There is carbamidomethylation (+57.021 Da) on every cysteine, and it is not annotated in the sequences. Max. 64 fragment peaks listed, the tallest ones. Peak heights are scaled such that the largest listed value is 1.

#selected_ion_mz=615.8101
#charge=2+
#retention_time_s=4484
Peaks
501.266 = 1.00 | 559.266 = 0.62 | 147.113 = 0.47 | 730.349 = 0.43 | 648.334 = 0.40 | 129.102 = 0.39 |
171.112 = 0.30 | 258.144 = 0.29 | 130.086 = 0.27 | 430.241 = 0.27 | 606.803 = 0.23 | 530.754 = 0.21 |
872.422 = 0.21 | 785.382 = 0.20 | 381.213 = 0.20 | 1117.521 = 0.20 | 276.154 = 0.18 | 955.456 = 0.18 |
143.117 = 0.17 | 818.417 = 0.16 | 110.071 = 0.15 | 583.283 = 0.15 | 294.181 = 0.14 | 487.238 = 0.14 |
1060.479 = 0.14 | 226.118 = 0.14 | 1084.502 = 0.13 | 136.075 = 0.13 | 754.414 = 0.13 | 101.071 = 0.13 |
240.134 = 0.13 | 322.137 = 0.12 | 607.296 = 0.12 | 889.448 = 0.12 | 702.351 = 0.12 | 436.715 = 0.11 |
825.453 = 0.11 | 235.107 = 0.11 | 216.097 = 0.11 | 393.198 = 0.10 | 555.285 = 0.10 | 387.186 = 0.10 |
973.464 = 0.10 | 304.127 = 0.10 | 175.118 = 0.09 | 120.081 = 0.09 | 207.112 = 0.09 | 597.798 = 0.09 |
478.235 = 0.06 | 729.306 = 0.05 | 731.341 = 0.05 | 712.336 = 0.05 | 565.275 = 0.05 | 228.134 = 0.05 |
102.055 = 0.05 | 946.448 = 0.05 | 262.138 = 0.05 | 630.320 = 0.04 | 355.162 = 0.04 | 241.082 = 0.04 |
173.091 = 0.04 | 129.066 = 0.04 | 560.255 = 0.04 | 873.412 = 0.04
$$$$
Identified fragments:
147.113	y1
276.154	y2
501.266	y4
648.334	y5
785.382	y6
393.198	y6++
872.422	y7
436.715	y7++
973.464	y8
487.238	y8++
530.754	y9++
1117.521	y10
559.266	y10++
171.112	b2
258.144	b3
583.283	b6
730.349	b7
955.456	b9
478.235	b9++
1084.502	b10
129.102	y1-H2O
130.086	y1-NH3
387.186	y3-NH3
630.320	y5-H2O
240.134	b3-H2O
565.275	b6-H2O
712.336	b7-H2O
143.117	a2
555.285	a6
702.351	a7
606.803	precursor-H2O++
607.296	precursor-NH3++
226.118	PQ internal
355.162	PQE internal
101.071	imm Q
102.055	imm E
110.071	imm H
120.081	imm F
Matches:
1. LGSTSHFPQEK - 0.99
Modifications: none; Elemental formula: C54H83N15O18; From protein: Epidermal growth factor receptor kinase substrate 8-like protein 3 (EPS8L3, Q8TE67); Position in protein: 418-428; Organism: Homo sapiens; Observed mass: 1229.606 Da

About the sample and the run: Organism: Homo sapiens. Conditions of this sample: fraction: 10. Protein digestion was performed with trypsin. Frag. method: HCD.